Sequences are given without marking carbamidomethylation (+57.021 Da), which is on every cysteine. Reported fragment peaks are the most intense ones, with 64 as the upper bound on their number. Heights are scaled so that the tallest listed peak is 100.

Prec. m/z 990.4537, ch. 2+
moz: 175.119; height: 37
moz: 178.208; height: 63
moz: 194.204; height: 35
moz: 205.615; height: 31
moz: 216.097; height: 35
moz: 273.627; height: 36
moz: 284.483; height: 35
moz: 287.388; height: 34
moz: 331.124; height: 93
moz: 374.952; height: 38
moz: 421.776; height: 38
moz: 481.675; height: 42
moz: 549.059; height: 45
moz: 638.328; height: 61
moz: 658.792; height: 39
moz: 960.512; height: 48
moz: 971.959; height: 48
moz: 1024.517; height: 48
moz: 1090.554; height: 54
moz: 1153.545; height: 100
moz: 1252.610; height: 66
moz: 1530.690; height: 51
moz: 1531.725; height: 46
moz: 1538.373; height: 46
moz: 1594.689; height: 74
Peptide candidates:
1. AVSQDYYEGTIDM[Oxidation]TSRK - very likely, 90%
Chemical formula: C83H130N22O32S
Calculated mass: 1978.8942 Da
Error: -0.7 ppm
Intensity explained: 39%
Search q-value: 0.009
Neutral mass: 1978.893 Da
Stretches of unproven order: A1-Q4, D5-Y7, G9-D12, M13-K17
Labelled peaks: 638.33 (y5), 1024.52 (y9), 1153.55 (y10 +E), 1594.69 (y13 +DYY), 960.51 (y9-CH4SO), 1252.61 (y11-CH4SO), 331.12 (int(SQD))

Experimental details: Organism of origin: Flavobacterium johnsoniae UW101. Recorded for this sample: strain: UW101; extract: SDS-PAGE gel bands, trypsin digest. The digesting enzyme was trypsin. Instrument | Orbitrap Fusion Lumos.